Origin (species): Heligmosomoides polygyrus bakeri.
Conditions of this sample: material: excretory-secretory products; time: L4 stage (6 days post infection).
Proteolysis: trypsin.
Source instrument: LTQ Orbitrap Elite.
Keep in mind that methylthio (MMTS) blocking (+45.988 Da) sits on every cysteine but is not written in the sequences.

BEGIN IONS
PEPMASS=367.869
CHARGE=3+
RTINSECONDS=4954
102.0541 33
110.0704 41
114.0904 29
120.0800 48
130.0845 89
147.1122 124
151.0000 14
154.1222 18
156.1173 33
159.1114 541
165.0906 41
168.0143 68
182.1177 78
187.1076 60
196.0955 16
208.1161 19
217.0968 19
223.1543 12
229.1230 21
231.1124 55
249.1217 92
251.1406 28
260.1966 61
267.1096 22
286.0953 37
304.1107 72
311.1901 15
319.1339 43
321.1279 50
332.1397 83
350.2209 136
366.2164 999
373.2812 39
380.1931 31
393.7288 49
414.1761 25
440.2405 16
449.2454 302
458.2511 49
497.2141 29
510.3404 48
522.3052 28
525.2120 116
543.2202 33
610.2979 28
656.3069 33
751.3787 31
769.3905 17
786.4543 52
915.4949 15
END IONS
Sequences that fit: {"SVEFEHIIK": "very high, 99%"}
Modifications: none
Formula: C51H80N12O15
Theoretical neutral mass: 1100.5866 Da
Backbone bonds with an ion: 6 of 8
Protein: fumarate hydratase (HPBE_LOCUS767, A0A183F3M4)
Residues: 192-200
Protein's organism: Heligmosomoides polygyrus
Ion assignments: 102.0541: immonium E | 110.0704: immonium H | 120.0800: immonium F | 130.0845: y1-NH3+ | 147.1122: y1+ | 159.1114: a2+ | 187.1076: b2+ | 260.1966: y2+ | 311.1901: y5-H2O++ | 373.2812: y3+ | 380.1931: EHI internal | 393.7288: y6++ | 414.1761: FEH internal | 449.2454: y7-H2O++ | 458.2511: y7++ | 510.3404: y4+ | 543.2202: EFEH internal | 786.4543: y6+ | 915.4949: y7+